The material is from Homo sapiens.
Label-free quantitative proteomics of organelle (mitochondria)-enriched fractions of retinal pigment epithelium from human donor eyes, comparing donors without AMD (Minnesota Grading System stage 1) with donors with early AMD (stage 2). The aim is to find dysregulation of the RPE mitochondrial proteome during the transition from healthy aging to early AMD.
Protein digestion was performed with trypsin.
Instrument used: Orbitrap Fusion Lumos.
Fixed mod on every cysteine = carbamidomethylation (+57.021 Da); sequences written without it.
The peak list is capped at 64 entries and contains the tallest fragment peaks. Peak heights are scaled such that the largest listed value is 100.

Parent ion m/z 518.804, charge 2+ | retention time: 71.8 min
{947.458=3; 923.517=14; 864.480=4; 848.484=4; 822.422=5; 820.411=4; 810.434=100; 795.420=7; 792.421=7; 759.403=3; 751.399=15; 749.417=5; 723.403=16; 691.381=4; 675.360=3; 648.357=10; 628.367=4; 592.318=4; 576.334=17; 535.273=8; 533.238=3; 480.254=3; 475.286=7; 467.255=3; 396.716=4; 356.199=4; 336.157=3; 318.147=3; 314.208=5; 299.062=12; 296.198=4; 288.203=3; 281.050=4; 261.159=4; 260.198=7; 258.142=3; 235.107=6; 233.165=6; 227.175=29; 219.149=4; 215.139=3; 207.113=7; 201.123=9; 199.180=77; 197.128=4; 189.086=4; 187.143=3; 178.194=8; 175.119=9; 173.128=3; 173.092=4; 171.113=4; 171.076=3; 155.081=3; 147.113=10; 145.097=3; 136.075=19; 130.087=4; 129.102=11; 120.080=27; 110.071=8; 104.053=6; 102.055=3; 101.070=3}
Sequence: LLSFTSQLK, 0.99
PTMs: none; Formula: C48H81N11O14; Calculated monoisotopic mass: 1035.5964 Da
What each peak is: 101.070 imm. Q, 120.080 imm. F, 129.102 y1-H2O, 130.087 y1-NH3, 147.113 y1, 171.076 internal-TS-H2O, 173.128 internal-LS-CO, 189.086 internal-TS, 199.180 a2, 201.123 internal-LS, 207.113 internal-SF-CO, 227.175 b2, 235.107 internal-SF, 260.198 y2, 296.198 b3-H2O, 314.208 b3, 318.147 internal-SFT-H2O, 336.157 internal-SFT, 396.716 y7-H2O^2, 475.286 y4, 576.334 y5, 723.403 y6, 759.403 b7-H2O, 792.421 y7-H2O, 810.434 y7, 923.517 y8